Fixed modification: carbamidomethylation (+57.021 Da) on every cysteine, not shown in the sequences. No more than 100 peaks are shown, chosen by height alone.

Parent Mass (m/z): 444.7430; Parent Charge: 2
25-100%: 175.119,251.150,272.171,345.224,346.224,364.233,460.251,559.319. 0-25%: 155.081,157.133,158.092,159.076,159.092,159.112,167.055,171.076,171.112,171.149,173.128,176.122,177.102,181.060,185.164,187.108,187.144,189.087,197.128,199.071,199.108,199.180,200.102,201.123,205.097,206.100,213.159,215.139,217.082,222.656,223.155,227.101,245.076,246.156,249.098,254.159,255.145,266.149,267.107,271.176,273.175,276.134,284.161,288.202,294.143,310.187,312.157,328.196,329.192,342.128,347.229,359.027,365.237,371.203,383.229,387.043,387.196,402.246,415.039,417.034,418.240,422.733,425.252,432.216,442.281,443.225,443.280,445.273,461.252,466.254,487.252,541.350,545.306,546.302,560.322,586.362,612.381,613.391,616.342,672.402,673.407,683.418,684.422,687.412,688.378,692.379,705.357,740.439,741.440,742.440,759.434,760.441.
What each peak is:
* 158.092 = y1-17
* 175.119 = y1
* 176.122 = y1 isotope
* 189.087 = a2
* 199.071 = b2-18
* 217.082 = b2
* 271.176 = y2-17
* 288.202 = y2
* 312.157 = b3-18
* 328.196 = y3-17
* 345.224 = y3
* 460.251 = y4
* 461.252 = y4 isotope
* 559.319 = y5
* 560.322 = y5 isotope
* 672.402 = y6
* 673.407 = y6 isotope
* 759.434 = y7
* 760.441 = y7 isotope
Candidate sequences:
1) ESLVDGIR [0.99]
Elemental formula: C37H65N11O14
Explained intensity: 34%
Cleavages seen: 7 of 7
Protein match: Adenosylhomocysteinase (ahcY, Q5LLR0)
Location: 229-236
Observed mass: 887.471 Da
Residues whose order the peaks leave open: none

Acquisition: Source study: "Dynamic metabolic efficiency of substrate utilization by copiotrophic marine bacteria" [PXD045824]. The study covers Alteromonas macleodii and Ruegeria pomeroyi DSS-3. Experimental condition: strain: DSS-3; material: cells; medium: acetate. The proteins were cleaved with trypsin. Data acquired on Orbitrap Fusion.